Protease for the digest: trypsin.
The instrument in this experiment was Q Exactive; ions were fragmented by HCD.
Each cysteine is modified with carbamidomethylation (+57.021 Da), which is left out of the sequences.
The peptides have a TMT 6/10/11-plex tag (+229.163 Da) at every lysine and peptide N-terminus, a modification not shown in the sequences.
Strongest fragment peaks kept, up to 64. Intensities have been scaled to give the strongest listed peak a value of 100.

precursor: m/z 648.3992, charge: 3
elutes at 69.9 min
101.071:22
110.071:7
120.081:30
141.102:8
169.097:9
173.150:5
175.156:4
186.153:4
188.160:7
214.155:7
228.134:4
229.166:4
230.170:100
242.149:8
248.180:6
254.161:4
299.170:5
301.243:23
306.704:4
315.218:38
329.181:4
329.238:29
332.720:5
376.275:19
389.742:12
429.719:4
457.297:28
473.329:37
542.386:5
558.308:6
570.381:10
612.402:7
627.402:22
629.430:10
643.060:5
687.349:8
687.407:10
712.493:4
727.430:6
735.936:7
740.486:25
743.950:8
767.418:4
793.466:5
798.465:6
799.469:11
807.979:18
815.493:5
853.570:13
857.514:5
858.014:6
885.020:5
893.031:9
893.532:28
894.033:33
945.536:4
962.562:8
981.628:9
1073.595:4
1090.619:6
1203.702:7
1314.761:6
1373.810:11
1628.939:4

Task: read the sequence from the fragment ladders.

Precursor m/z = 648.3992, charge = 3+, neutral mass = 1942.176 Da.

y ions, from the C-terminus, starting at water plus a proton (19.018):
y1 376.275: +357.257 = K(+229.16)
y2 473.329: +97.054 = P
y3 629.430: +156.101 = R
y 815.493: +186.063 = a gap that fits W, or A + D, or E + G (order open)
y 962.562: +147.069 = F
y 1090.619: +128.057 = Q
y 1203.702: +113.083 = L/I
y 1373.810: +170.108 = a gap that fits A + V, or G + L/I (order open)
From the final y ion to the whole peptide (MH+): 569.37 = a stretch of undetermined residues

b ions: N-terminus first, starting mass one proton (1.007):
b1 329.238: +328.231 = V with the terminal +229.16
b2 457.297: +128.059 = Q
b3 570.381: +113.084 = L/I
b4 627.402: +57.021 = G
b5 740.486: +113.084 = L/I
b6 853.570: +113.084 = L/I
b7 981.628: +128.058 = Q
b 1314.761: +333.133 = a gap that fits F + W, or M(+15.99) + W (order open)
Last b ion to MH+ minus water: 610.41 = a stretch of undetermined residues

The steps fix VQLGLLQF<gap 186.063>RPK, where a mass stands for residues that they leave open. Mass does not tell L from I, so L stands for either.

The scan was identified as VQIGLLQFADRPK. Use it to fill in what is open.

AD weighs 186.064, for the gap of 186.063.
Calculated mass 1942.177 Da; observed 1942.176 Da.

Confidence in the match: very high, 99%
Fragment matches: 101.071 imm(Q), 120.081 imm(F), 214.155 internal QI-28, 230.170 cleaved tag, 242.149 internal QI, 254.161 internal RP, 299.170 internal QIG, 301.243 a(1), 306.704 y(3)-17^2, 315.218 y(3)^2, 329.238 b(1), 376.275 y(1), 457.297 b(2), 473.329 y(2), 542.386 a(3), 570.381 b(3), 612.402 y(3)-17, 627.402 b(4), 629.430 y(3), 687.407 y(10)^2, 712.493 a(5), 727.430 y(4)-17, 735.936 b(11)^2, 740.486 b(5), 743.950 y(11)^2, 798.465 y(5)-17, 799.469 y(12)-17^2, 807.979 y(12)^2, 815.493 y(5), 853.570 b(6), 945.536 y(6)-17, 962.562 y(6), 981.628 b(7), 1073.595 y(7)-17, 1090.619 y(7), 1203.702 y(8), 1314.761 b(10), 1373.810 y(10)